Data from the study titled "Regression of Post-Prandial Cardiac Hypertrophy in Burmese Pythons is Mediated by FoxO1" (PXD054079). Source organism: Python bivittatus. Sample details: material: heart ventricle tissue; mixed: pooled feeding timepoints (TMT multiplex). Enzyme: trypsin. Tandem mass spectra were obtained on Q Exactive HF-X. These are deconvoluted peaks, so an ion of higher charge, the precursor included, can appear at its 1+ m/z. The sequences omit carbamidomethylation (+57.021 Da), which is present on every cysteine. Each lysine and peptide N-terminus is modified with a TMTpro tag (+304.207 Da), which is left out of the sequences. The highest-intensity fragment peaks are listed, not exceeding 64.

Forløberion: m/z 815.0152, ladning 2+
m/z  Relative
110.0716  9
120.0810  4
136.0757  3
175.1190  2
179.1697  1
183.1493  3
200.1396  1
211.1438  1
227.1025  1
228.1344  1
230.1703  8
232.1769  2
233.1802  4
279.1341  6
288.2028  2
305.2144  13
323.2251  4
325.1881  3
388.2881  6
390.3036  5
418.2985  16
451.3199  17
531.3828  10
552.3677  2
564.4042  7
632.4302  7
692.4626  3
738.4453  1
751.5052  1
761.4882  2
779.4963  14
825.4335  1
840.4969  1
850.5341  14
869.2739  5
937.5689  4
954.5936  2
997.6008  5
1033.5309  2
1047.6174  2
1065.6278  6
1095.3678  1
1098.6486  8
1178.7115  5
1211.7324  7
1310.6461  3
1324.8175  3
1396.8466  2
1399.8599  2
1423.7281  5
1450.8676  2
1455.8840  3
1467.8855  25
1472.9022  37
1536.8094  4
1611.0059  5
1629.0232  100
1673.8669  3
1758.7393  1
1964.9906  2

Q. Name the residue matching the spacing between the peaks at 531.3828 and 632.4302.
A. The distance between the peaks is 101.0474, which fits the residue mass of threonine (T), 101.0477.

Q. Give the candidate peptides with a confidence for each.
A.
  LLTFASQLK (0.99)

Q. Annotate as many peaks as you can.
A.
1629.0232  parent
451.3199  y1
418.2985  b1
850.5341  b5
779.4963  b4
305.2144  cleaved tag
531.3828  b2
1098.6486  y7
1211.7324  y8
564.4042  y2
632.4302  b3
1065.6278  b7
997.6008  y6
1178.7115  b8
390.3036  a1
120.0810  Imm-F
937.5689  b6
692.4626  y3
1047.6174  b7-H2O
761.4882  b4-H2O
751.5052  a4

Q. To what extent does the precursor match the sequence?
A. Referenced to the computed m/z of 815.0152, the error is 0.0 ppm.